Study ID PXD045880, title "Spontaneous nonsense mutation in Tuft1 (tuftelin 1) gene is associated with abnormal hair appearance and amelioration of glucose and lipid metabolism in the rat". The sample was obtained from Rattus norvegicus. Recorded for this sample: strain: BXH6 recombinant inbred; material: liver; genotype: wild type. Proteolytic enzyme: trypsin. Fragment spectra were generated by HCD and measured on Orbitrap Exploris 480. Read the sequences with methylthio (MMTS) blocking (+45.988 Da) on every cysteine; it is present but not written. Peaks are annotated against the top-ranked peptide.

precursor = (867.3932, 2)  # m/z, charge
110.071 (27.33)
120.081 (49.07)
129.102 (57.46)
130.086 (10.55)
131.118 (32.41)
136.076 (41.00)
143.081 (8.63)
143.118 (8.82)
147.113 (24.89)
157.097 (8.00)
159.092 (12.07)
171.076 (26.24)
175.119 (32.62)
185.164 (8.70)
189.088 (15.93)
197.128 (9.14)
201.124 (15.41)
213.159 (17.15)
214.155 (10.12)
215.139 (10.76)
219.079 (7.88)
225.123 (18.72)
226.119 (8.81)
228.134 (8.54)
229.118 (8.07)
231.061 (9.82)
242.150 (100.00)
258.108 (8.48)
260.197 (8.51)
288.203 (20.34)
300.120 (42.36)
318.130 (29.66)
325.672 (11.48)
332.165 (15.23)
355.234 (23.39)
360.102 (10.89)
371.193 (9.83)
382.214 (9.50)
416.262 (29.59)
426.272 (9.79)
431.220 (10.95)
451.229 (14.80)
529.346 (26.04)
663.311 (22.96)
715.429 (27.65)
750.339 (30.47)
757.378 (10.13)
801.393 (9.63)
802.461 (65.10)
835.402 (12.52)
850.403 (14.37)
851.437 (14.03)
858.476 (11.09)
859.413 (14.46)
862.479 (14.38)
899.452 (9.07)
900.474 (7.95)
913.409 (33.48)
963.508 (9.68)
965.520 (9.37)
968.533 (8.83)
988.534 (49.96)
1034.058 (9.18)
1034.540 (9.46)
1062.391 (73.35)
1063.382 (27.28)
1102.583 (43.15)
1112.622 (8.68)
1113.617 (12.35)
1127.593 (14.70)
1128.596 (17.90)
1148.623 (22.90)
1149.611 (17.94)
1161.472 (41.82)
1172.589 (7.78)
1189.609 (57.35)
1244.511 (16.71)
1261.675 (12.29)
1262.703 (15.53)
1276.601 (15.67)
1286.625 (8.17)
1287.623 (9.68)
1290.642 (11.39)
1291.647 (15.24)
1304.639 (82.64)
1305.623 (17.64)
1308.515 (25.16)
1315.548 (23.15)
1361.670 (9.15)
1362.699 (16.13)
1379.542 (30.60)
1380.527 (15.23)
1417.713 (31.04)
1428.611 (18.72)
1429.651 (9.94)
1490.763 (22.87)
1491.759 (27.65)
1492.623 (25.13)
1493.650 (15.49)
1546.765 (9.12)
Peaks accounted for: 175.12 = y1, 451.23 = y3, 663.31 = y5, 750.34 = y6, 913.41 = y7, 1062.39 = y8, 1161.47 = y9, 1308.52 = y10, 1379.54 = y11, 1492.62 = y12, 242.15 = b2, 355.23 = b3, 426.27 = b4, 1244.51 = y10-CH4SO, 1315.55 = y11-CH4SO, 225.12 = b2-NH3, 757.38 = b7-CH4SO, 214.16 = a2, 300.12 = int. SPD, 332.17 = int. LAM(ox), 120.08 = immonium F, 136.08 = immonium Y
Best candidate: LQLAM(ox)VCYSPDFER
Match confidence: near certain
Competing matches: n/a
Calculated monoisotopic mass: 1732.7623 Da | Precursor error: +5.5 ppm | Share of listed intensity explained: 33% | Stretches of unproven order: L1-Q2, P10-D11, F12-E13